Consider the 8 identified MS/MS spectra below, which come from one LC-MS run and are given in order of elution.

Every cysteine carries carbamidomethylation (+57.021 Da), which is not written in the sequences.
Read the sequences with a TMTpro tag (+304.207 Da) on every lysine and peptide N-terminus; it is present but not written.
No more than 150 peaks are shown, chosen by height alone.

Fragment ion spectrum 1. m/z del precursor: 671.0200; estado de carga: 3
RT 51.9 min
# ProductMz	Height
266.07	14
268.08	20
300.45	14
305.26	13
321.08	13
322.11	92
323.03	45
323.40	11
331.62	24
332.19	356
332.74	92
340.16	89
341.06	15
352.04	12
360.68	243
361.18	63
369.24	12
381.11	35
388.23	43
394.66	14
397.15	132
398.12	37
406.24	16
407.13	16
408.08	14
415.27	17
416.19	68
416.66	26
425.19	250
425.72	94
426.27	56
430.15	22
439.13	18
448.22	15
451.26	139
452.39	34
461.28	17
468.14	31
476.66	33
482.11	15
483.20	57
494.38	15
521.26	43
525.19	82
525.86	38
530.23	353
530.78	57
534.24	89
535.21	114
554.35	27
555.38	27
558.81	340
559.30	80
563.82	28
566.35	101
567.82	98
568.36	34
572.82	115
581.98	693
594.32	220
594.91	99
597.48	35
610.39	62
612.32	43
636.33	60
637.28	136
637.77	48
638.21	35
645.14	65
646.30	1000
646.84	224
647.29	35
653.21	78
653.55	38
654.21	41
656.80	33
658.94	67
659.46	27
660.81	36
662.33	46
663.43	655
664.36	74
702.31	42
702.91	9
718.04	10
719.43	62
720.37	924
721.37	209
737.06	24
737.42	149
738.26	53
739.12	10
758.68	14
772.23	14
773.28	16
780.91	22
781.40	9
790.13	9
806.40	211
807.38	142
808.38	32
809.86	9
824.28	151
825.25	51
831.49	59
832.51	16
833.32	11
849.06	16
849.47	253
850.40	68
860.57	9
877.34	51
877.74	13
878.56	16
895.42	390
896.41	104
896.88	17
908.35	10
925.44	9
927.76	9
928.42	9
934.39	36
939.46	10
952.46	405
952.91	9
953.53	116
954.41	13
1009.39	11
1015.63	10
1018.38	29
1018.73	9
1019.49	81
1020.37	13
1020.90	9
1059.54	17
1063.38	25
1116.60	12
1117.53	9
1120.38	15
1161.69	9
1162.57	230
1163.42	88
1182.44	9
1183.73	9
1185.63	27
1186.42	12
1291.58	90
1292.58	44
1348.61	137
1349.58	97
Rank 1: TDDTSAGPIEGPDK (prob. 99%)
Modified residues: only the fixed ones
Explained intensity: 69%
Annotation:
y1: 451.26
y2: 566.35
y3: 663.43
y3^2: 332.19
y4: 720.37
y4^2: 360.68
y5: 849.47
y5^2: 425.19
y7^2: 530.23
y8^2: 558.81
y9^2: 594.32
b2: 521.26
b3: 636.33
b4: 737.42
b5: 824.28
b6: 895.42
b7: 952.46
b8^2: 525.19
b9: 1162.57
b9^2: 581.98
b10: 1291.58
b10^2: 646.30
b11: 1348.61
b13^2: 780.91
y5-H2O: 831.49
b4-H2O: 719.43
b5-H2O: 806.40
b7-H2O: 934.39
b9-H2O^2: 572.82
y1 M+1: 452.39
y3 M+1: 664.36
y4 M+1: 721.37
b4 M+1: 738.26
b5-H2O M+1: 807.38
b5 M+1: 825.25
y5-H2O M+1: 832.51
y5 M+1: 850.40
b6 M+1: 896.41
b9 M+1: 1163.42
b10 M+1: 1292.58
b11 M+1: 1349.58

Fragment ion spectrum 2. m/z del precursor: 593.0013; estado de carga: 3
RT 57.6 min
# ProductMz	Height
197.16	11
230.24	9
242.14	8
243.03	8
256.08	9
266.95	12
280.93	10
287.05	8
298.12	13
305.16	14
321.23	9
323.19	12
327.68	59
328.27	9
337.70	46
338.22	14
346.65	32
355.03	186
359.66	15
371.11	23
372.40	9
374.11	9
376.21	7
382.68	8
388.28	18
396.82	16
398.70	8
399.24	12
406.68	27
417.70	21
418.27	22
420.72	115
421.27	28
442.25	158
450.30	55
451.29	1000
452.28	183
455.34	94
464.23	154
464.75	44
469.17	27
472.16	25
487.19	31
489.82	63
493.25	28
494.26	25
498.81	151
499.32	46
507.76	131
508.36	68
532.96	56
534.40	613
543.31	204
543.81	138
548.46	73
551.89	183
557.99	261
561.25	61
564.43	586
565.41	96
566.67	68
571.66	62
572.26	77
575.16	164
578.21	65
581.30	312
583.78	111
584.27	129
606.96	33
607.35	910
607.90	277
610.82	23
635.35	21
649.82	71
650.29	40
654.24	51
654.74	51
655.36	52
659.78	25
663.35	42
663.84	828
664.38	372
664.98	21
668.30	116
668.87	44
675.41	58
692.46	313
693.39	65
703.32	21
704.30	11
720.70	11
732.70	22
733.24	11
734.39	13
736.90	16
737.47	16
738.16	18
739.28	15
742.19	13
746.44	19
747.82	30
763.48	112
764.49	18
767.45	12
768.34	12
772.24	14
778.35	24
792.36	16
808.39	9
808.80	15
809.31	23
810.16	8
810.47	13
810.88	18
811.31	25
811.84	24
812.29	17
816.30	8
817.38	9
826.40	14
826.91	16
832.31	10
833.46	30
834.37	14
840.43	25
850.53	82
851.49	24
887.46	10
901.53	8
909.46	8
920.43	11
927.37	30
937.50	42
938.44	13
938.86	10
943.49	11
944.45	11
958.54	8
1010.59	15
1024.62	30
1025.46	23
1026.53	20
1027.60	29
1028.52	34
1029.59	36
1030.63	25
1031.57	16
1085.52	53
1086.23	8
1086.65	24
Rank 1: HPDWSSAQIK (prob. 99%)
Modified residues: only the fixed ones
Explained intensity: 56%
Annotation:
y1: 451.29
y2: 564.43
y3: 692.46
y4: 763.48
y5: 850.53
y6: 937.50
y9^2: 668.30
b1: 442.25
b3: 654.24
b4: 840.43
b4^2: 420.72
b5: 927.37
b5^2: 464.23
b6^2: 507.76
b7: 1085.52
b7^2: 543.31
b8^2: 607.35
b9^2: 663.84
y3-NH3: 675.41
b5-H2O^2: 455.34
b6-H2O^2: 498.81
b7-H2O^2: 534.40
y1 M+1: 452.28
y2 M+1: 565.41
y3 M+1: 693.39
y4 M+1: 764.49
y5 M+1: 851.49
y6 M+1: 938.44

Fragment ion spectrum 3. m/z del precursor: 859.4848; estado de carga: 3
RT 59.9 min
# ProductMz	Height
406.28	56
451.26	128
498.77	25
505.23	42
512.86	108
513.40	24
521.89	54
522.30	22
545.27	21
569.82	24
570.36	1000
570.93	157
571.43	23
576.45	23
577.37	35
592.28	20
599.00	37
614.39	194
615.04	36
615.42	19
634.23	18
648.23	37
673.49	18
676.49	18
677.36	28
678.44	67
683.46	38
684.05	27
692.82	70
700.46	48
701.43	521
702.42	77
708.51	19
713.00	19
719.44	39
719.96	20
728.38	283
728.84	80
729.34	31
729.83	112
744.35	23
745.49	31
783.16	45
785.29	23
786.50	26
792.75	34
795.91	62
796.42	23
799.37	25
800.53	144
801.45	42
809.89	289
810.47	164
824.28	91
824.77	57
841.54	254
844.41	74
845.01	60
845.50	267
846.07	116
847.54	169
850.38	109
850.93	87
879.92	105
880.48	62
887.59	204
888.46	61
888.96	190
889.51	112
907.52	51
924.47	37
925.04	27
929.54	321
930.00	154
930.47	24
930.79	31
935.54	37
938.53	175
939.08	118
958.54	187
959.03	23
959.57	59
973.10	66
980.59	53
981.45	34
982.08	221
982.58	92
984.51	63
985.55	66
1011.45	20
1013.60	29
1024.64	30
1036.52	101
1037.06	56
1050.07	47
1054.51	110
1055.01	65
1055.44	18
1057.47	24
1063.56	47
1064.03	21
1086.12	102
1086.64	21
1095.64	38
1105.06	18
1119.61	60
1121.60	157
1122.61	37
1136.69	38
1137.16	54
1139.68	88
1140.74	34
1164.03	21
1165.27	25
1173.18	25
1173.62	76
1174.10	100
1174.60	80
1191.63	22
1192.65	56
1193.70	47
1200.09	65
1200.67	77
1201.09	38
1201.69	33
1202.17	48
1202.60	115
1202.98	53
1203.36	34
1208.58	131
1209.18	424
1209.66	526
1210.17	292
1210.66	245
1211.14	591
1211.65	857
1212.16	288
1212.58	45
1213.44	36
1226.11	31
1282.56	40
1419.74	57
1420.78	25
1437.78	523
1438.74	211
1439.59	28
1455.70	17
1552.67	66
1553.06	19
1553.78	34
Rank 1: TVSKDGSTAYASVSYK (prob. 99%)
Modified residues: only the fixed ones
Explained intensity: 40%
Annotation:
y1: 451.26
y2: 614.39
y3: 701.43
y4: 800.53
y5: 887.59
y6: 958.54
y7: 1121.60
y8: 1192.65
y11: 1437.78
y14^2: 1036.52
y15^2: 1086.12
b1: 406.28
b4: 1024.64
b4^2: 512.86
b5: 1139.68
b5^2: 570.36
b9^2: 728.38
b10^2: 809.89
b11^2: 845.50
b12^2: 888.96
b13^2: 938.53
b14^2: 982.08
b15^2: 1063.56
y3-H2O: 683.46
b13-H2O^2: 929.54
y3 M+1: 702.42
y4 M+1: 801.45
y5 M+1: 888.46
y7 M+1: 1122.61
b5 M+1: 1140.74
y8 M+1: 1193.70
y11 M+1: 1438.74

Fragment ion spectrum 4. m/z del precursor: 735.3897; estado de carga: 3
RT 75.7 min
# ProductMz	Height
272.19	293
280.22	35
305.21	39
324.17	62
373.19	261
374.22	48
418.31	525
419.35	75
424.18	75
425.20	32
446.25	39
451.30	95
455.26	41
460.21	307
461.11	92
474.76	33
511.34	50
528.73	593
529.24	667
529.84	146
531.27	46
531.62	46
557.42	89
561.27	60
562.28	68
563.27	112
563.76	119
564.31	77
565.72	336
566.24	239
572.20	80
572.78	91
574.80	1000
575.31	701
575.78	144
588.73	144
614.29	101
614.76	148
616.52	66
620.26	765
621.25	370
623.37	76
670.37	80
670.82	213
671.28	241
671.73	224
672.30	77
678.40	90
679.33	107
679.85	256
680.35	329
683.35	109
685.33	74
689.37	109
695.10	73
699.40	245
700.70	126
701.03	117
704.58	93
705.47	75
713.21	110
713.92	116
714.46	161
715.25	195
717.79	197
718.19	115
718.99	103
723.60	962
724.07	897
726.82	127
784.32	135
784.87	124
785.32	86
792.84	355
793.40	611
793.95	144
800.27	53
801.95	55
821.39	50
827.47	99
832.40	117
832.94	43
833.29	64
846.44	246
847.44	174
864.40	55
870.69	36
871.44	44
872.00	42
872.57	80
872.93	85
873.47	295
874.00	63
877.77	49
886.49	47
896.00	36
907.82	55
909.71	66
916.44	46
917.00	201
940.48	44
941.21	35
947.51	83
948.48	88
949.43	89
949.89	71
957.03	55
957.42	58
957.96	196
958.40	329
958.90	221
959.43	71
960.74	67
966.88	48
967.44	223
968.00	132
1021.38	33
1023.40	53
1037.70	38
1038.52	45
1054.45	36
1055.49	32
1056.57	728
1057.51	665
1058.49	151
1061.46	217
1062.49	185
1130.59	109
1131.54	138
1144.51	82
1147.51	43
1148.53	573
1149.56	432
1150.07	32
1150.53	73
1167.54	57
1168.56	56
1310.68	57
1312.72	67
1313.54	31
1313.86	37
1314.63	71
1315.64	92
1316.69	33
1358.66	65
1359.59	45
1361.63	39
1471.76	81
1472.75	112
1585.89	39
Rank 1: LPTSEDNSPLILCSTPR (prob. 99%)
Modified residues: only the fixed ones
Explained intensity: 41%
Annotation:
y2: 272.19
y3: 373.19
y4: 460.21
y5: 620.26
y7: 846.44
y9: 1056.57
y9^2: 529.24
y10^2: 572.78
b1: 418.31
b3: 616.52
b5: 832.40
b6: 947.51
b7: 1061.46
b8: 1148.53
b8^2: 574.80
b9^2: 623.37
b10: 1358.66
b10^2: 680.35
b11: 1471.76
b12^2: 793.40
b13^2: 872.93
b14^2: 916.44
b15^2: 967.44
y9-H2O: 1038.52
b8-H2O: 1130.59
b8-NH3: 1131.54
b8-H2O^2: 565.72
b9-H2O^2: 614.29
b10-H2O^2: 670.82
b15-H2O^2: 957.96
y3 M+1: 374.22
b1 M+1: 419.35
y4 M+1: 461.11
y5 M+1: 621.25
b7 M+1: 1062.49
b8 M+1: 1149.56
b10 M+1: 1359.59

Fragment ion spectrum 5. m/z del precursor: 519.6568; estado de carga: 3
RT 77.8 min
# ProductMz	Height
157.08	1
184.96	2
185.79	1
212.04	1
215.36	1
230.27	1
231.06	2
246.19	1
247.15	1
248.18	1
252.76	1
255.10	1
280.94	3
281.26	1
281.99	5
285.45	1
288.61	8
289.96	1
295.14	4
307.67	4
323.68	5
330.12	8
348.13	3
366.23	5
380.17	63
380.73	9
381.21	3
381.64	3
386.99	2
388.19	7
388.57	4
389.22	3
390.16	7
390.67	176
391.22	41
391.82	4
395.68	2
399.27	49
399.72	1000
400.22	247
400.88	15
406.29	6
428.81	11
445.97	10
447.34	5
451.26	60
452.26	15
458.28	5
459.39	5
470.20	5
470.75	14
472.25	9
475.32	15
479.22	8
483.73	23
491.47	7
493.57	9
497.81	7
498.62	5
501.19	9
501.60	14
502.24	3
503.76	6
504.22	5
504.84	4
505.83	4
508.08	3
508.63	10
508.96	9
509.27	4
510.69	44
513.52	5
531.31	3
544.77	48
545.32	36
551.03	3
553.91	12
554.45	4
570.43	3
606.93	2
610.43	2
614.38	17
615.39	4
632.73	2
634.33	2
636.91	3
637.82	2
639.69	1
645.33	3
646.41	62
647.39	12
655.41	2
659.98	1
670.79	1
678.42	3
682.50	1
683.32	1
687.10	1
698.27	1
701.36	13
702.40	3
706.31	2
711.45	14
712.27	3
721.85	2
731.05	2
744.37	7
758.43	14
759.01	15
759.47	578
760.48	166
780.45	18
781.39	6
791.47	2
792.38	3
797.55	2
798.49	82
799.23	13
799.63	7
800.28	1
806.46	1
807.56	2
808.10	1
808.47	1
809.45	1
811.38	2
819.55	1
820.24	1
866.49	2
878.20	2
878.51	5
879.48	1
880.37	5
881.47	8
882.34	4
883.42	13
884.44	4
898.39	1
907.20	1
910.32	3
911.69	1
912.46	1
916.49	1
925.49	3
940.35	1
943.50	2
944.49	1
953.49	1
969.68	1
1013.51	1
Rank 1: VELIPSYK (prob. 99%)
Modified residues: only the fixed ones
Explained intensity: 69%
Annotation:
y1: 451.26
y4: 798.49
y4^2: 399.72
b3: 646.41
b4: 759.47
b4^2: 380.17
y4-H2O^2: 390.67
b7-H2O^2: 544.77
y1 M+1: 452.26
b3 M+1: 647.39
b4 M+1: 760.48

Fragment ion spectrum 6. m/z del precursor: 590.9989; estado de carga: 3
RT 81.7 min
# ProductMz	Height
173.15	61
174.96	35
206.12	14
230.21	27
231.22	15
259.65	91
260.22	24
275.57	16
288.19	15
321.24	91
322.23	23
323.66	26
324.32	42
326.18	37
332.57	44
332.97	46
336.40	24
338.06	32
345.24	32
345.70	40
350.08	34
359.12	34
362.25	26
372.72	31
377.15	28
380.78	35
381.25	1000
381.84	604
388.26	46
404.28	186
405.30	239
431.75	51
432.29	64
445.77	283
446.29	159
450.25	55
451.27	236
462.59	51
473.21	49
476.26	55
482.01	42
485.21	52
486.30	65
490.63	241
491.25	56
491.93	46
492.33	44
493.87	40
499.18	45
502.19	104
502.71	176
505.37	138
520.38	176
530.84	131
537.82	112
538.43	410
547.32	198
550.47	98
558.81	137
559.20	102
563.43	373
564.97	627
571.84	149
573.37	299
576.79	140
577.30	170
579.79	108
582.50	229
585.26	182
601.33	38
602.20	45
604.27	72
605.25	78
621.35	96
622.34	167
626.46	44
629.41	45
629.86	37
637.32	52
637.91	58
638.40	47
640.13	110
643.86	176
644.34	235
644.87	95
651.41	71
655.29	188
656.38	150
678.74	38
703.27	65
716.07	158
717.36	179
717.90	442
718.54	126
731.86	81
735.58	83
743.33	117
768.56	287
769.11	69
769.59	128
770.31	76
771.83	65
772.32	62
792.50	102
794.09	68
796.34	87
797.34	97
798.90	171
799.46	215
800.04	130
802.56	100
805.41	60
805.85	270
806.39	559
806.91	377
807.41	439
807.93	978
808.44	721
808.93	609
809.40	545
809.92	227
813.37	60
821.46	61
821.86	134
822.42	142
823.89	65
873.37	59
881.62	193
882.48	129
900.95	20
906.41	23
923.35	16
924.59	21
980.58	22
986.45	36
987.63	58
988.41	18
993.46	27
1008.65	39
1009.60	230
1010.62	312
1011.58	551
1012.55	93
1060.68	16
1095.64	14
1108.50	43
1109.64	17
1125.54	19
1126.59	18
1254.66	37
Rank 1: GRQDELIGLFYR (prob. 99%)
Modified residues: only the fixed ones
Explained intensity: 22%
Annotation:
y2: 338.06
y3: 485.21
y5: 655.29
y6: 768.56
y7: 881.62
y8: 1010.62
y9: 1125.54
y9^2: 563.43
b1: 362.25
b2^2: 259.65
b4^2: 381.25
b5^2: 445.77
b6^2: 502.71
b7^2: 558.81
b9^2: 644.34
b10^2: 717.90
b11^2: 798.90
y2-NH3: 321.24
b3-NH3: 629.41
b4-H2O: 743.33
prec-H2O^3: 585.26
y7 M+1: 882.48

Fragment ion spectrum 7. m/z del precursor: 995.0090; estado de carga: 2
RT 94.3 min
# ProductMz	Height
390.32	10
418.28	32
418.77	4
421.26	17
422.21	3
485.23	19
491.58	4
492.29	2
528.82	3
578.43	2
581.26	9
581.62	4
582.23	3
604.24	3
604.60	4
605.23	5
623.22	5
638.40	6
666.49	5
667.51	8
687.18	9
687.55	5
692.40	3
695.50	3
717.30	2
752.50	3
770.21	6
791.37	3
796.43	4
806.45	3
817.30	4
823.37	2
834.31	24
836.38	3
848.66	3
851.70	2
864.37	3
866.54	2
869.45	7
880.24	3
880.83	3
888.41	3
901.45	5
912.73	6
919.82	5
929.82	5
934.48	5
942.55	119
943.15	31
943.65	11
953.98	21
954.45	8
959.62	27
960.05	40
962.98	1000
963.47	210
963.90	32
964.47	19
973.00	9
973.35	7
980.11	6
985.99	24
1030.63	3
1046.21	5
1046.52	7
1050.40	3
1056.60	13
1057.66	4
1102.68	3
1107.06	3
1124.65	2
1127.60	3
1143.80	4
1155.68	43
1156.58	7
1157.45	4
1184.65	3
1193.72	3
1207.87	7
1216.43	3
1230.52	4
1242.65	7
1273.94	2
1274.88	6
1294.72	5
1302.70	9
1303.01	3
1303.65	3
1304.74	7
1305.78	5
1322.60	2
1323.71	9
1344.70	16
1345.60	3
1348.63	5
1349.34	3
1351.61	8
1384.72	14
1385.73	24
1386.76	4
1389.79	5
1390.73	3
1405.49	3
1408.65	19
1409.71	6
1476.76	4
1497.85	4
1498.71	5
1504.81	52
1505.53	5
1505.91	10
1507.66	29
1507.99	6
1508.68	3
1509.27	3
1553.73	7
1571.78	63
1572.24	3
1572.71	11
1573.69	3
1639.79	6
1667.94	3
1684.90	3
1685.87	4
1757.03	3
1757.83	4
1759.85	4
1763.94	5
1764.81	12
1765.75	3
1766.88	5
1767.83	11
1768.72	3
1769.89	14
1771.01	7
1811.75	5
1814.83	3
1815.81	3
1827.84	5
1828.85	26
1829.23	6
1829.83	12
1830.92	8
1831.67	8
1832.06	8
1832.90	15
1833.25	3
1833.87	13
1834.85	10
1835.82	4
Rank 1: IYGGTFLVFSDYM[+15.9949]R (prob. 90%)
Modified residues: oxidation on M13
Explained intensity: 10%
Annotation:
y6: 834.31
y13: 1571.78
b1: 418.28
b8: 1155.68
b11: 1504.81
prec-H2O^2: 985.99
b8 M+1: 1156.58

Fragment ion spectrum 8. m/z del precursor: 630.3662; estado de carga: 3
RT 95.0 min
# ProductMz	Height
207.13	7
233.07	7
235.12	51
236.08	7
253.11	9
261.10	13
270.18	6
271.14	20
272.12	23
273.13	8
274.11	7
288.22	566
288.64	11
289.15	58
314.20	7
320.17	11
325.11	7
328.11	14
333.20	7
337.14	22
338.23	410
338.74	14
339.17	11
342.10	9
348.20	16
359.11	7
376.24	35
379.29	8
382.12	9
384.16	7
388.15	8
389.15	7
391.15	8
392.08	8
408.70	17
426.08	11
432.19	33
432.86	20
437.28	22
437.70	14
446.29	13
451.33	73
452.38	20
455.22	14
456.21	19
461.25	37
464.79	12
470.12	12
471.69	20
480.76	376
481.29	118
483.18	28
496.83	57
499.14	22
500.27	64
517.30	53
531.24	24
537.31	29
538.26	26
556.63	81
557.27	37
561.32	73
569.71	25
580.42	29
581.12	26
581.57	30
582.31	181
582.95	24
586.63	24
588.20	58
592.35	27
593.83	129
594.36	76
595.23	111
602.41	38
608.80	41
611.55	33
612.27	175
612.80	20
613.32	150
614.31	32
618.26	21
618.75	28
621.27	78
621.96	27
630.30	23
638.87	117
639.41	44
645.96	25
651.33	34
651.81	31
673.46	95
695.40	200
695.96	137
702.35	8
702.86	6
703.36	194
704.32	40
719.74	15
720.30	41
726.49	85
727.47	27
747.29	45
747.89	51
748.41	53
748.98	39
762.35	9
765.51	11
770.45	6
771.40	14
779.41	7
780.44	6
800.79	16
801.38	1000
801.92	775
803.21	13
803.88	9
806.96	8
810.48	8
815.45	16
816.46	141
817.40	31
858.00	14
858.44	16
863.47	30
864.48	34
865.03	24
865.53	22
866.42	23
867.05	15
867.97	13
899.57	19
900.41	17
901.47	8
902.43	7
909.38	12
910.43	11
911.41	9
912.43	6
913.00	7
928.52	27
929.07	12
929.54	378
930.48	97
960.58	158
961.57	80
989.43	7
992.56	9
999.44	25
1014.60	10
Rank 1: APDDLLPHLLPDLR (prob. 99%)
Modified residues: only the fixed ones
Explained intensity: 46%
Annotation:
y2: 288.22
y4: 500.27
y6: 726.49
y7: 863.47
y8: 960.58
y8^2: 480.76
y9^2: 537.31
y10^2: 593.83
b1: 376.24
b4: 703.36
b5: 816.46
b6: 929.54
b8^2: 582.31
b9^2: 638.87
b10^2: 695.40
b12^2: 801.38
b4 M+1: 704.32
y6 M+1: 727.47
b5 M+1: 817.40
b6 M+1: 930.48
y8 M+1: 961.57

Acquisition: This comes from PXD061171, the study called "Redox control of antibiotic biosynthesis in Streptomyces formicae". The sample was prepared from Streptomyces formicae. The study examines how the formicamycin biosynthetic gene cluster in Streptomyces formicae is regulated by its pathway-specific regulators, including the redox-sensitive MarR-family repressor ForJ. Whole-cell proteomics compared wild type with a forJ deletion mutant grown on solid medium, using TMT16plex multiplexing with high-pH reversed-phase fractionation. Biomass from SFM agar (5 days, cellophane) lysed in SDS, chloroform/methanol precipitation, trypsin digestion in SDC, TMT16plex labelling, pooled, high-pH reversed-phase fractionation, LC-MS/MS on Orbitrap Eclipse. The sample: material: whole-cell biomass; medium: SFM agar; time: 5 days growth. Proteins were proteolysed with trypsin. Run on Orbitrap Eclipse, fragmented with CID. Low-resolution MS/MS; allow 0.5 m/z on fragment masses.